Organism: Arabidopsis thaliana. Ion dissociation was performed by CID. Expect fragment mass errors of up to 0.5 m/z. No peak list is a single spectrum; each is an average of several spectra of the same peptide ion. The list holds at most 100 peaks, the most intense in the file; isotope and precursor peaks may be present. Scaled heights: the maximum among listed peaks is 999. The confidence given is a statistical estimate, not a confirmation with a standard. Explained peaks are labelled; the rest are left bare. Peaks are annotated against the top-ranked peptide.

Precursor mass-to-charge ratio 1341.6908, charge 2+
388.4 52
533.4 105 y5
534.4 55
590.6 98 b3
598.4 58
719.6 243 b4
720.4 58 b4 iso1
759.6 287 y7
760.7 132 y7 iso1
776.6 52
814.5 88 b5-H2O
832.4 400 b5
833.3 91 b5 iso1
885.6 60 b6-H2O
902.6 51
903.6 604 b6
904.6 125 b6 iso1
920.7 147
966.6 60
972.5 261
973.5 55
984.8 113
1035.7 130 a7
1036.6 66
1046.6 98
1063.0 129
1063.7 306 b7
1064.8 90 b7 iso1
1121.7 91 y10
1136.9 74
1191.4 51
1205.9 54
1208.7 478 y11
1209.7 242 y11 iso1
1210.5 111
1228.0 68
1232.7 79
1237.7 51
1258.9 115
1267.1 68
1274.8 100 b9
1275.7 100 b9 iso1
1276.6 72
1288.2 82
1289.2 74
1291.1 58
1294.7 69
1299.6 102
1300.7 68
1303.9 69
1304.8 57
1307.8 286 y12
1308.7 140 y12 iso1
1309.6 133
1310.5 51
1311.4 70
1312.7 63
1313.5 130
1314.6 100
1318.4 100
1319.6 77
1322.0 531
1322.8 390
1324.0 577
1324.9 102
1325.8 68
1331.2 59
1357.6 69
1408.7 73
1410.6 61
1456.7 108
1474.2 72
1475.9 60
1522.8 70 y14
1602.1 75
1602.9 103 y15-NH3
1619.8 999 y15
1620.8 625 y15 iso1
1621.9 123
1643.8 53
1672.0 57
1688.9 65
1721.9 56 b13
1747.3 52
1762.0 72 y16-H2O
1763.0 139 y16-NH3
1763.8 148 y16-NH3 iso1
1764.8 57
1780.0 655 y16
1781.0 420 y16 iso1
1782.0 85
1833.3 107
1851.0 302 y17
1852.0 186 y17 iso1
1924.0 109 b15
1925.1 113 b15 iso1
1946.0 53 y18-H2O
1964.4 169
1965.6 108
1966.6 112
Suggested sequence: [+304.2054]-TALELAC[+57.0215]PNTVSC[+57.0215]SDIISVATR (confidence 99%)
Explained intensity: 56%; Cleavages seen: 13 of 21; Source protein: Peroxidase 31 (PER31, Q9LHA7); Position in protein: 105-126; Organism: Arabidopsis thaliana